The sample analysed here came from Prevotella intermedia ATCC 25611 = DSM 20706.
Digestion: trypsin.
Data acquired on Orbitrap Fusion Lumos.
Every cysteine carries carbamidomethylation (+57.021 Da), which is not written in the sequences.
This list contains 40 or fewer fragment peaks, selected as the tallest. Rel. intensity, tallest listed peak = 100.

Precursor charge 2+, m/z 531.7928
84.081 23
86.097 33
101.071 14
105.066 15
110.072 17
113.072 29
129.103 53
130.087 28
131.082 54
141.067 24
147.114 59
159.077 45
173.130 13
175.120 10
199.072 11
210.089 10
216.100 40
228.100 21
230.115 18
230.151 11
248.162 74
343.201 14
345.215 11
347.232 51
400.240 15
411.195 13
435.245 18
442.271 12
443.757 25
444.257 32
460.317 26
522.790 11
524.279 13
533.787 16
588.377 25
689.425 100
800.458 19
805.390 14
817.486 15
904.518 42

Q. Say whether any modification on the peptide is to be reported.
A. None.

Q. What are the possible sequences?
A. GTSQTQIVTK (0.99)

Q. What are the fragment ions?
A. immonium K-NH3 = 84.081 | immonium L/I = 86.097 | immonium Q = 101.071 | y1-H2O = 129.103 | y1-NH3 = 130.087 | a2 = 131.082 | b2-H2O = 141.067 | y1 = 147.114 | b2 = 159.077 | internal SQ = 216.100 | b3-H2O = 228.100 | internal QT = 230.115 | y2-H2O = 230.151 | y2 = 248.162 | internal TQI = 343.201 | y6 2+ = 345.215 | y3 = 347.232 | y7-H2O 2+ = 400.240 | internal TQIV = 442.271 | y8-H2O 2+ = 443.757 | y4 = 460.317 | p-H2O 2+ = 522.790 | y5 = 588.377 | y6 = 689.425 | y7-NH3 = 800.458 | y7 = 817.486 | y8 = 904.518

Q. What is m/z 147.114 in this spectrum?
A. The peak at m/z 147.114 belongs to y1, i.e. the last residue (K), charge 1+.

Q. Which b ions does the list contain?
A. b2.

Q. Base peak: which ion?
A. m/z 689.425 is labelled y6, which refers to the last 6 residues (TQIVTK), charge 1+.